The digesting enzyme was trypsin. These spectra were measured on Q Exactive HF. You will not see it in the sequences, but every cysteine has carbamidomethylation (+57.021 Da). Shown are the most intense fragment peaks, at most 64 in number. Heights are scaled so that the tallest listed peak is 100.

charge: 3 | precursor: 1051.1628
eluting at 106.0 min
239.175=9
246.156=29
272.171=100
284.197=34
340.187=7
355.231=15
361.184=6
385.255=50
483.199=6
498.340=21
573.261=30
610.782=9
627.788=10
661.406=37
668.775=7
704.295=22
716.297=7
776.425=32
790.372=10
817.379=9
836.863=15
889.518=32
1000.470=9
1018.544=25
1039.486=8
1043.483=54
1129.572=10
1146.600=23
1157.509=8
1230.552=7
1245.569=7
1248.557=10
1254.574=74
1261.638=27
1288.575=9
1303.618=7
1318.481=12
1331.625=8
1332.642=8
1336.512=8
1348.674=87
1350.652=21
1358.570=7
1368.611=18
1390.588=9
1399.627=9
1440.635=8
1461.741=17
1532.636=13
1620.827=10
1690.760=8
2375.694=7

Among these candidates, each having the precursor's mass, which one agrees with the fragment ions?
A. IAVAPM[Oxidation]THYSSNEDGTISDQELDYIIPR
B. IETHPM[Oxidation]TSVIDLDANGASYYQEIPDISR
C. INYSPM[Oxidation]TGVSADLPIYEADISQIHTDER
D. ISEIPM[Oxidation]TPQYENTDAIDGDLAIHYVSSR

Answer: A
Matching the b and y ions to the spectrum gives 15 for A, 1 for B, 0 for C and 1 for D.

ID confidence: 90%
Ion assignments:
mz,ion
272.171,y2 +PR
385.255,y3 +I
498.340,y4 +I
661.406,y5 +Y
776.425,y6 +D
889.518,y7 +L
1018.544,y8 +E
1146.600,y9 +Q
1261.638,y10 +D
1348.674,y11 +S
1461.741,y12 +I
284.197,b3 +IAV
355.231,b4 +A
1288.575,b12
1690.760,b16
1129.572,y9-NH3
1331.625,y11-NH3
1399.627,b13-H2O
836.863,b16-H2O^2
483.199,int. PM[Oxidation]TH